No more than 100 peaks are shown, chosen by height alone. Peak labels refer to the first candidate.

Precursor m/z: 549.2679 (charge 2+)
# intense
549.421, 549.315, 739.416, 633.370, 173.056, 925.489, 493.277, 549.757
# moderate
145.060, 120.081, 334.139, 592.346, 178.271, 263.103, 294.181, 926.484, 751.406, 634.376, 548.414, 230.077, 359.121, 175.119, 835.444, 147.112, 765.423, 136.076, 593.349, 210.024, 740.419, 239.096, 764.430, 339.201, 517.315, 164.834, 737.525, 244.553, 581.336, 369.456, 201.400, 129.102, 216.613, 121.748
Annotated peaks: 120.081 (Imm-F), 129.102 (y1-H2O), 145.060 (a1), 147.112 (y1), 173.056 (b1), 230.077 (b2), 294.181 (y2), 334.139 (int. GEF), 359.121 (b3), 493.277 (y4), 592.346 (y5), 593.349 (y5 iso1), 739.416 (y6), 740.419 (y6 iso1), 925.489 (y8), 926.484 (y8 iso1)
Best match: (+43.01)-EGEFVAQFK (90%)
Molecular formula: C50H72N12O16
Calculated mass: 1096.5189 Da
Protein: Proliferation-associated protein 2G4 (Pa2g4, P50580)
Protein positions: 312-320
Measured neutral mass: 1096.521 Da

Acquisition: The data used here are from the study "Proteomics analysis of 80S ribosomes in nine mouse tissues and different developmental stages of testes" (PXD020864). Organism: Mus musculus. The proteins were cleaved with trypsin. Instrument used: Orbitrap Fusion Lumos. Fragmentation used: HCD.